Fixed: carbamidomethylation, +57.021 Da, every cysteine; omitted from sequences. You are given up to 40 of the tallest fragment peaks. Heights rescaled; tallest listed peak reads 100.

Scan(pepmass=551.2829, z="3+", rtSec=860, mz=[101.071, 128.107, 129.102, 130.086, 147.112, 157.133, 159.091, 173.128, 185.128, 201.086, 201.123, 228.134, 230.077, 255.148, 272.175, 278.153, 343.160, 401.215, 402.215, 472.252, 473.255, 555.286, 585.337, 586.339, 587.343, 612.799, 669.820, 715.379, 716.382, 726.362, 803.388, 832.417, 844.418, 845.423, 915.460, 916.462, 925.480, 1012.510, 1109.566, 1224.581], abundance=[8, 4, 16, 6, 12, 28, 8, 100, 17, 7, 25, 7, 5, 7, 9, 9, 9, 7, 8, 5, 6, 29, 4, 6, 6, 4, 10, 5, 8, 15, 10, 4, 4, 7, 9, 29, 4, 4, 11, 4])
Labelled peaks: [(147.112, "y1"), (278.153, "y2"), (925.480, "y7"), (1012.510, "y8"), (1109.566, "y9"), (555.286, "y9^2+"), (1224.581, "y10"), (612.799, "y10^2+"), (669.820, "y11^2+"), (726.362, "y12^2+"), (201.123, "b2"), (129.102, "y1-H2O"), (130.086, "y1-NH3"), (173.128, "a2"), (228.134, "IN internal"), (230.077, "ND internal"), (343.160, "IND internal")]
Top hit: TVINDPSYKENIMK - 0.99
Precursor mass error: -1.1 ppm; Share of listed intensity explained: 57%; Bonds covered: 8 of 13; Protein: UDP-glucuronosyltransferase 2B10 (UGT2B10, P36537); Residues: 430-443; Taxon: Homo sapiens; Observed mass: 1650.827 Da; Order not fixed by the main ion series: T1-V2, Y8-I12

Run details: The sample comes from Homo sapiens. The digest was prepared with trypsin. The technique used to fragment the peptides was HCD.